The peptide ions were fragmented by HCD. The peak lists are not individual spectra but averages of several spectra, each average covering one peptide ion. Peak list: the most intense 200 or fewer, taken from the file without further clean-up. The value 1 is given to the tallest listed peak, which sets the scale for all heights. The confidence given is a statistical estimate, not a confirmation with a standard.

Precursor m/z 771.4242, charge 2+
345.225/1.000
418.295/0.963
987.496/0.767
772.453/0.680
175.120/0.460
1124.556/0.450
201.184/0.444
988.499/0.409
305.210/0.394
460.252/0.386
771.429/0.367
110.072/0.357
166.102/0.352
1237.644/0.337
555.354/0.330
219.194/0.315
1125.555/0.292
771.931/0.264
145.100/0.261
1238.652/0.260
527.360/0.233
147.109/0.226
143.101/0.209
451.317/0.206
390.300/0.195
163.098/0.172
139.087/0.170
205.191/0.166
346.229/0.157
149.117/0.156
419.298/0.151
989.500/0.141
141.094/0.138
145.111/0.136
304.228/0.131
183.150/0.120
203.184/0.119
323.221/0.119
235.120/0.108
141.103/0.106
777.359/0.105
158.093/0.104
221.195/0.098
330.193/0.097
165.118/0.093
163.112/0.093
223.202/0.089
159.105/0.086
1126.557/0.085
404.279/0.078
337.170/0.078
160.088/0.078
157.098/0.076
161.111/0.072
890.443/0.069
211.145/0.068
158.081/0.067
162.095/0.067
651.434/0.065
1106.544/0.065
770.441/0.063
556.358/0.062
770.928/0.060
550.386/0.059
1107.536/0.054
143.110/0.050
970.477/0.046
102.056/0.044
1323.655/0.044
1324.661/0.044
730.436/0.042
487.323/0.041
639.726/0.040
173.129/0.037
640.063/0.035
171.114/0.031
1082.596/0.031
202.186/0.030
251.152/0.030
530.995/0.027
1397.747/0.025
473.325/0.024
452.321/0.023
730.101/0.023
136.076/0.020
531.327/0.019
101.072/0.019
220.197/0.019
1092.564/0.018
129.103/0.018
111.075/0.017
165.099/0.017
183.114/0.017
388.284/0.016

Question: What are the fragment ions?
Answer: 110.07: immonium H, 111.08: immonium H+i, 158.09: y1-NH3, 171.11: GL internal, 175.12: y1, 183.15: PI-CO internal, 211.15: PI internal, 235.12: HP internal, 305.21: whole tag, 345.23: y3, 346.23: y3+i, 390.30: a1, 418.30: b1, 419.30: b1+i, 460.25: y4, 527.36: a2, 555.35: b2, 556.36: b2+i, 771.43: parent(2+), 771.93: parent(2+)+i, 777.36: y7, 890.44: y8, 970.48: y9-NH3, 987.50: y9, 988.50: y9+i, 989.50: y9+2i, 1082.60: b7, 1106.54: y10-H2O, 1107.54: y10-H2O+i, 1124.56: y10, 1125.56: y10+i, 1126.56: y10+2i

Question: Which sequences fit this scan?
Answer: (itraq8)-IHPIAMDDGLR [confident]